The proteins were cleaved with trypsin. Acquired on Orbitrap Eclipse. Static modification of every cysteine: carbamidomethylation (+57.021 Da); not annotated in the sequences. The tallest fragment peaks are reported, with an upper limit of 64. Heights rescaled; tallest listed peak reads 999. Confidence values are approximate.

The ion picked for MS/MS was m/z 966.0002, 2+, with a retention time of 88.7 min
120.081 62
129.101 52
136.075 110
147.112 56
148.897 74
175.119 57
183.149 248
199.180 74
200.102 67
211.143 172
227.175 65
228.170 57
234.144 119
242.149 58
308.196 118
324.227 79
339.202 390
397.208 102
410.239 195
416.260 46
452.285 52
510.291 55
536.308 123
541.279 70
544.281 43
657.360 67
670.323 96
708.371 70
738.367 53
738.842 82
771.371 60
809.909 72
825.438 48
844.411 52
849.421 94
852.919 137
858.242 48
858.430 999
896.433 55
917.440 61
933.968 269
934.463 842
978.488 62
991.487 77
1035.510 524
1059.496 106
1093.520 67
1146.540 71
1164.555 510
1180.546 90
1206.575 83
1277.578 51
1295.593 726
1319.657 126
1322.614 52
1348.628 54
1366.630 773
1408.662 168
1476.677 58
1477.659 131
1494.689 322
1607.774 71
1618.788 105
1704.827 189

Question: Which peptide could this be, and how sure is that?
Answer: LLPLQAMETPEYEQLR [secure]

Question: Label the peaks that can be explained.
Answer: y7 (934.463) | y11 (1366.630) | y10 (1295.593) | y8 (1035.510) | y9 (1164.555) | int PLQ (339.202) | y12 (1494.689) | int LP-CO (183.149) | int PLQA (410.239) | y14 (1704.827) | int LP (211.143) | y14++ (852.919) | y12-NH3 (1477.659) | immonium Y (136.075) | int PLQAME (670.323) | y12-H2O++ (738.842) | b3 (324.227) | a2 (199.180) | y13 (1607.774) | y9-H2O (1146.540) | y5 (708.371) | int PLQAM (541.279) | int QA (200.102) | b2 (227.175) | y7-NH3 (917.440) | y12-H2O (1476.677) | int LQ (242.149) | y1 (175.119) | y11-H2O (1348.628) | y14-NH3++ (844.411) | int LPLQ (452.285) | y10-H2O (1277.578) | y3 (416.260)

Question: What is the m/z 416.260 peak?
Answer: mz=416.260; ion=y3; description=the last 3 residues (QLR), charge 1+